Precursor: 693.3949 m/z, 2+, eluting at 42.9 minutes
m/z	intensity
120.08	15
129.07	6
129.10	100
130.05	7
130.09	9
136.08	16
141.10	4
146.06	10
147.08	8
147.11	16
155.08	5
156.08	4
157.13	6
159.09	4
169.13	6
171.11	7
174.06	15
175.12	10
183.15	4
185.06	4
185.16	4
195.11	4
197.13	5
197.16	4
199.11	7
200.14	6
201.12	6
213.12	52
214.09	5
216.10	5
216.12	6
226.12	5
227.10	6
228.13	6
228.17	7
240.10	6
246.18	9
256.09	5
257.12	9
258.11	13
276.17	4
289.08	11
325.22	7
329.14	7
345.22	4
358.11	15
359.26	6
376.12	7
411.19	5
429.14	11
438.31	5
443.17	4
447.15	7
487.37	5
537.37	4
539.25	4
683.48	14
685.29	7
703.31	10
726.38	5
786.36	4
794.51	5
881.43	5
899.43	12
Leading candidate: [Acetyl]-MDSAKQPVKLVK
Posterior probability: 99%
PTMs: acetylation on the N-terminus; Elemental formula: C61H108N16O18S; Monoisotopic mass: 1384.7748 Da; Precursor mass error: +0.3 ppm; Bond coverage: 9 of 11; Observed mass: 1384.775 Da
Peak labels: 129.10: y(1)-H2O; 130.09: y(1)-NH3; 146.06: a(1); 147.11: y(1); 174.06: b(1); 228.17: y(2)-H2O; 246.18: y(2); 289.08: b(2); 325.22: int(PVK); 358.11: b(3)-H2O; 359.26: y(3); 376.12: b(3); 429.14: b(4)-H2O; 438.31: int(PVKL); 447.15: b(4); 487.37: y(4); 537.37: int(PVKLV); 683.48: y(6); 685.29: b(6)-H2O; 703.31: b(6); 794.51: y(7)-NH3; 899.43: b(8)

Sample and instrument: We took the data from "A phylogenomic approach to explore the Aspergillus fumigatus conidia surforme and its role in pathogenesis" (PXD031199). Recorded for this sample: material: conidial surface peptides (trypsin shaving); medium: potato dextrose agar. Protease for the digest: trypsin. The spectra were recorded on Q Exactive HF.